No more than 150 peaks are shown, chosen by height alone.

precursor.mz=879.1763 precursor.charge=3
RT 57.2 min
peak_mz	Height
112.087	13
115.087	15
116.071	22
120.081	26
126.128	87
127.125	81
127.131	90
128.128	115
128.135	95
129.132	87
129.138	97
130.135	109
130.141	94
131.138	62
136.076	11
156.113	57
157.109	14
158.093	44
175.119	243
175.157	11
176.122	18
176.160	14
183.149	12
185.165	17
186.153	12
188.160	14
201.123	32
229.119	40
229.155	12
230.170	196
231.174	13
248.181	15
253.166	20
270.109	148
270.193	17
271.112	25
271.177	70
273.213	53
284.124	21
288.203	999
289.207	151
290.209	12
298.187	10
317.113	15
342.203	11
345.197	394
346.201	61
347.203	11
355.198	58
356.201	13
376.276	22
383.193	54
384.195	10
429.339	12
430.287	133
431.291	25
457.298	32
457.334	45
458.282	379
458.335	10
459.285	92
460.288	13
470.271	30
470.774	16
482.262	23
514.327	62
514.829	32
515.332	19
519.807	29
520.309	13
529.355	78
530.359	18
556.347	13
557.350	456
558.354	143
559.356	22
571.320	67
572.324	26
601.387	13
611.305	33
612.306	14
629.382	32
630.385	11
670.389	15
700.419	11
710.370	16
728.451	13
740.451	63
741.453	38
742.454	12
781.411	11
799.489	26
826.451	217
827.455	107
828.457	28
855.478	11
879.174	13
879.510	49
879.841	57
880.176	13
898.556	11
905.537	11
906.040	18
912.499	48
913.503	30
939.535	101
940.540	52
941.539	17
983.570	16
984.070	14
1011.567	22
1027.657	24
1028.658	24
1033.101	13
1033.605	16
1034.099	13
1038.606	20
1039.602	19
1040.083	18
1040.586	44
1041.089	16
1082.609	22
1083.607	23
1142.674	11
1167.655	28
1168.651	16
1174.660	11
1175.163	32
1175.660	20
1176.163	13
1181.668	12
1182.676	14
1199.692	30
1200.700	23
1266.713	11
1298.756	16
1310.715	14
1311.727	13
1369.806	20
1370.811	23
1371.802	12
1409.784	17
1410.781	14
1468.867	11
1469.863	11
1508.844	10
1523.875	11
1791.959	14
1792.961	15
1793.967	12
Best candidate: [TMT6plex]-DIVPGDIVEVAVGDK[TMT6plex]VPADIR
Chance of being right: 70%
Also possible: [TMT6plex]-DIVPGDIVEVAVGDK[TMT6plex]VPADLR, probability 25%
The I/L forms fit the peaks equally well.
Assignments under the best match: immonium R-NH3 112.087 | reporter ion 126.128 | reporter ion 127.125 | reporter ion 127.131 | reporter ion 128.128 | reporter ion 128.135 | reporter ion 129.132 | reporter ion 129.138 | reporter ion 130.135 | reporter ion 130.141 | reporter ion 131.138 | y1-H2O 157.109 | y1-NH3 158.093 | y1 175.119 | y1 isotope 176.122 | internal-DI-CO 201.123 | internal-DI 229.119 | cleaved tag 230.170 | cleaved tag isotope 231.174 | internal-PGD 270.109 | y2-H2O 270.193 | internal-PGD isotope 271.112 | y2-NH3 271.177 | internal-PAD 284.124 | y2 288.203 | y2 isotope 289.207 | y2 2nd isotope 290.209 | internal-IVE 342.203 | b1 345.197 | b1 isotope 346.201 | b1 2nd isotope 347.203 | internal-PGDI 383.193 | internal-PGDI isotope 384.195 | internal-K[TMT6plex]V-CO 429.339 | a2 430.287 | a2 isotope 431.291 | internal-K[TMT6plex]V 457.334 | b2 458.282 | internal-K[TMT6plex]V isotope 458.335 | b2 isotope 459.285 | b2 2nd isotope 460.288 | internal-PGDIV 482.262 | y7^2 514.327 | y7^2 isotope 514.829 | y7^2 2nd isotope 515.332 | a3 529.355 | a3 isotope 530.359 | b3 557.350 | b3 isotope 558.354 | b3 2nd isotope 559.356 | y5 571.320 | y5 isotope 572.324 | internal-PGDIVE 611.305 | internal-PGDIVE isotope 612.306 | internal-VGDK[TMT6plex] 629.382 | internal-VGDK[TMT6plex] isotope 630.385 | y6 670.389 | b6 826.451 | b6 isotope 827.455 | b6 2nd isotope 828.457 | precursor^3 879.174 | y15^2 905.537 | y15^2 isotope 906.040 | b7 939.535 | b7 isotope 940.540 | b7 2nd isotope 941.539 | b15^2 983.570 | b15^2 isotope 984.070 | y7 1027.657 | y7 isotope 1028.658 | b16^2 1033.101 | b16^2 isotope 1033.605 | b16^2 2nd isotope 1034.099 | b8 1038.606 | b8 isotope 1039.602 | y18^2 1040.083 | y8 1142.674 | b9 1167.655 | b9 isotope 1168.651 | b19^2 1174.660 | y9-NH3 1182.676 | y9 1199.692 | y9 isotope 1200.700 | b10 1266.713 | y10 1298.756 | y11 1369.806 | y11 isotope 1370.811 | y12 1468.867 | y12 isotope 1469.863

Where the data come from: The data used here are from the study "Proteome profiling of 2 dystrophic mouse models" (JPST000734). In terms of species, the sample is from Mus musculus. Recorded for this sample: strain: C57BL/6 background; material: tibialis anterior muscle; health: mixed: healthy and Duchenne muscular dystrophy models; time: 80 weeks of age; multiplexed genotypes: wild type, mdx, mdx52 (3 mice each); fraction: IEF fraction 03. Enzymatic digestion was performed using trypsin. MS/MS on Q Exactive, fragmentation by HCD.